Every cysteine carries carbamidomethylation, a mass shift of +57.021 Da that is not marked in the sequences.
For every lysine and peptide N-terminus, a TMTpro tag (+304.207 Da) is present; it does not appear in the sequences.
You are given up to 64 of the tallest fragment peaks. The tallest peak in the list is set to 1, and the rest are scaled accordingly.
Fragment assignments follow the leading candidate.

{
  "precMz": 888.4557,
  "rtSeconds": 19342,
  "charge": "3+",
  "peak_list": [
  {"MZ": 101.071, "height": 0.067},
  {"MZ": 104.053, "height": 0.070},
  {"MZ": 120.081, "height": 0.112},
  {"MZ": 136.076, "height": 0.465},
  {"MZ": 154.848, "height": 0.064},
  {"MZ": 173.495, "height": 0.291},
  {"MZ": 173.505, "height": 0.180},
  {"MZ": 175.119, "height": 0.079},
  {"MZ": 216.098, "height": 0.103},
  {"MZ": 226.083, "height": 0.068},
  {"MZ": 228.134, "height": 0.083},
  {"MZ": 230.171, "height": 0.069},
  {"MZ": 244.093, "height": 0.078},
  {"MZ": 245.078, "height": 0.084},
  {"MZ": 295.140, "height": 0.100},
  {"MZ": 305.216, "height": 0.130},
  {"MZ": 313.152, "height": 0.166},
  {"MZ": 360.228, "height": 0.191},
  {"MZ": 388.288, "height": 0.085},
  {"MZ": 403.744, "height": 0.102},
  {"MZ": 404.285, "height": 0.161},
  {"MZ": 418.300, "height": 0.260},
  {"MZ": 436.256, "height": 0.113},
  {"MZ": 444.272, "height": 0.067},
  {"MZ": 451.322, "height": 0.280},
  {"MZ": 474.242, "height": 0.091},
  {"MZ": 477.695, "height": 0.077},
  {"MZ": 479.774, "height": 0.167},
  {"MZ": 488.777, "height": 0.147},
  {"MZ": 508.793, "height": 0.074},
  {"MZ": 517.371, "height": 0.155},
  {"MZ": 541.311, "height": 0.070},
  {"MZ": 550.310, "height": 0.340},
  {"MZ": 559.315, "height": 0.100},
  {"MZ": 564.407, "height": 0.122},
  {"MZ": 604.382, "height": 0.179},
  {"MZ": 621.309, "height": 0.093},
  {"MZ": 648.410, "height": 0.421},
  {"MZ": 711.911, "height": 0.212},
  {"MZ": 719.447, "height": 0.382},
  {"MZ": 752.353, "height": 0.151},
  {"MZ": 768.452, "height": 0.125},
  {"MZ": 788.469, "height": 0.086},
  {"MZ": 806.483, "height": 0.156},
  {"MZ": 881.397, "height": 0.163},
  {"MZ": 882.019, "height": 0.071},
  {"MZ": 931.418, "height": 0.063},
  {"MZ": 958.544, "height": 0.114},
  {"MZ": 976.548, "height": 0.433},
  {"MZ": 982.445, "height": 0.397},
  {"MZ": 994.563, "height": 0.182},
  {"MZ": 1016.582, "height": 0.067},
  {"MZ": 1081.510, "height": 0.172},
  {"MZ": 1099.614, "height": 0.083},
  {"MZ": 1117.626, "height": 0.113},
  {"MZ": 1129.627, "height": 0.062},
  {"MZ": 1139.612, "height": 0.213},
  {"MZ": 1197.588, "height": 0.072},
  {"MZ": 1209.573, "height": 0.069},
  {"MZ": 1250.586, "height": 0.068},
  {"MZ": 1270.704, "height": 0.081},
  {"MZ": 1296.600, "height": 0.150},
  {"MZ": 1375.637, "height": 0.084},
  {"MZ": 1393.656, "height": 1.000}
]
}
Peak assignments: 175.12 (y1 +R) | 474.24 (y4 +NQG) | 621.31 (y5 +F) | 752.35 (y6 +M) | 881.40 (y7 +E) | 982.45 (y8 +T) | 1081.51 (y9 +V) | 1209.57 (y10 +Q) | 1296.60 (y11 +S) | 1393.66 (y12 +P) | 404.29 (b1 +V) | 517.37 (b2 +L) | 648.41 (b3 +M) | 719.45 (b4 +A) | 806.48 (b5 +S) | 994.56 (b7 +TS) | 1270.70 (b9 +YL) | 1375.64 (y12-H2O) | 788.47 (b5-H2O) | 976.55 (b7-H2O) | 1139.61 (b8-H2O) | 216.10 (internal SQ) | 228.13 (internal QV) | 295.14 (internal PSQ-H2O) | 313.15 (internal PSQ) | 101.07 (Imm-Q) | 104.05 (Imm-M) | 120.08 (Imm-F) | 136.08 (Imm-Y) | 305.22 (tag ion)
Proposed peptides: {"VLMASTSYLPSQVTEMFNQGR": 0.99}
Modified residues: only the fixed ones
Formula: C110[13C]7H188N28[15N]2O36S2
Mass error: +1.2 ppm
Cleavages seen: 16 of 20
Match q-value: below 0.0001
Protein match: WD repeat domain phosphoinositide-interacting protein 2 (Wipi2, Q80W47)
Protein positions: 280-300
Protein's organism: Mus musculus
Order taken from the database: T6-S7, Y8-L9, N18-G20

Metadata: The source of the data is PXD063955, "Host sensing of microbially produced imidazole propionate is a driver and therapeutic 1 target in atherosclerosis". The material is from Mus musculus. The protease here was trypsin. Fragment spectra were generated by HCD and measured on Orbitrap Fusion.